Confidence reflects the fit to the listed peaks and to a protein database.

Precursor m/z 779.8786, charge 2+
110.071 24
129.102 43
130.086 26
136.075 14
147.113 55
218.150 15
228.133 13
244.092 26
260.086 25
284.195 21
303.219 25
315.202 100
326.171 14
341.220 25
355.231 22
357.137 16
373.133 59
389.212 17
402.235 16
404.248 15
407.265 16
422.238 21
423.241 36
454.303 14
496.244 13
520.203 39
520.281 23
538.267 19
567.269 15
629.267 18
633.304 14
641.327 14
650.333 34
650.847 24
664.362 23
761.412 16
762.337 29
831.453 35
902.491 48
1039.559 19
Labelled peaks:
y1 +K 147.113
y2 +A 218.150
y3 +P 315.202
y4 +S 402.235
y9 831.453
y10 +A 902.491
y11 +H 1039.559
y11++ 520.281
y13++ +PY 650.333
b2 +(cam)-SD 260.086
b3 +P 357.137
b4 +Y 520.203
y1-H2O 129.102
y1-NH3 130.086
y13-H2O++ 641.327
imm. H 110.071
imm. Y 136.075
Putative peptide: (cam)-SDPYHATSGALSPAK
Reliability: 75%
Measured neutral mass: 1557.743 Da

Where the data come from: Taxonomy: Homo sapiens. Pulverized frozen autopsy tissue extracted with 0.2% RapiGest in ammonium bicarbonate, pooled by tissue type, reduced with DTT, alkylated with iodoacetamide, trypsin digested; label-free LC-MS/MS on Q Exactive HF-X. Conditions of this sample: material: medulla oblongata; clinical group: normal. Proteolysis: trypsin. Dissociation method: HCD.